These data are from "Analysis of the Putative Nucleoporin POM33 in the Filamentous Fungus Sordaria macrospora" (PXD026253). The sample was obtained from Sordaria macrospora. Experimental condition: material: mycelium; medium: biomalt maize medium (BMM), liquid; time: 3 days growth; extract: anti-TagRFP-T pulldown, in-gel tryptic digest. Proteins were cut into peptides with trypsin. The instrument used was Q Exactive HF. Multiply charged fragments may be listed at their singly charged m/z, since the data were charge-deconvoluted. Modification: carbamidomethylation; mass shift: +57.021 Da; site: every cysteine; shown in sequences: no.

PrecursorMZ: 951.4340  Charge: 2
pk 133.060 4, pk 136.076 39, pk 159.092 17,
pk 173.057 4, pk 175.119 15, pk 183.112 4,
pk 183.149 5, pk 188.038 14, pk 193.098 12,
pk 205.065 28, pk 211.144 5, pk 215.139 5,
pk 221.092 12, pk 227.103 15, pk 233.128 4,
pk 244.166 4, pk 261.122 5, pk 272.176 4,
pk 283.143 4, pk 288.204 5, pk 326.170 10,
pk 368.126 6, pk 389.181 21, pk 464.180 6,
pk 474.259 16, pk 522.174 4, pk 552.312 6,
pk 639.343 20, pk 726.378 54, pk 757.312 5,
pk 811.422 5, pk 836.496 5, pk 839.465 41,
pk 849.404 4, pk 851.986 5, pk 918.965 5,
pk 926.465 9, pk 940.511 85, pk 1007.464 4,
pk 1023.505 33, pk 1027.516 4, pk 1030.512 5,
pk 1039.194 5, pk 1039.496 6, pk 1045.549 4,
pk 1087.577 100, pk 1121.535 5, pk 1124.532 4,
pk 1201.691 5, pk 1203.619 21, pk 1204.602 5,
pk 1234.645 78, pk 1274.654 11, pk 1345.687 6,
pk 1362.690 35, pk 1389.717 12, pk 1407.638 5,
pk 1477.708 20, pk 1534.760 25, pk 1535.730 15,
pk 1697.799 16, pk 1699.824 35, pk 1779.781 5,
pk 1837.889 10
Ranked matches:
1. GM[Oxidation]YGDQFFTLSSTYLR (probable)
Formula: C86H124N20O27S; Theoretical neutral mass: 1900.8666 Da; Mass error: -6.9 ppm; Intensity explained: 64%; Backbone bonds with an ion: 13 of 15; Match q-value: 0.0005; Protein's organism: Sordaria macrospora; Order not shown by the fragments: G1-M2, T13-Y14
Fragment ions:
| m/z | ion |
|---|---|
| 175.119 | y1 |
| 288.204 | y2 |
| 552.312 | y4 |
| 639.343 | y5 |
| 726.378 | y6 |
| 839.465 | y7 |
| 940.511 | y8 |
| 1087.577 | y9 |
| 1234.645 | y10 |
| 1362.690 | y11 |
| 1477.708 | y12 |
| 1534.760 | y13 |
| 1697.799 | y14 |
| 849.404 | y14^2+ |
| 205.065 | b2 |
| 368.126 | b3 |
| 1345.687 | y11-17 |
| 522.174 | b5-18 |
| 173.057 | int GD |
| 193.098 | int YG-28 |
| 215.139 | int TL |
| 221.092 | int YG |
| 464.180 | int YGDQ |
| 136.076 | Y immonium |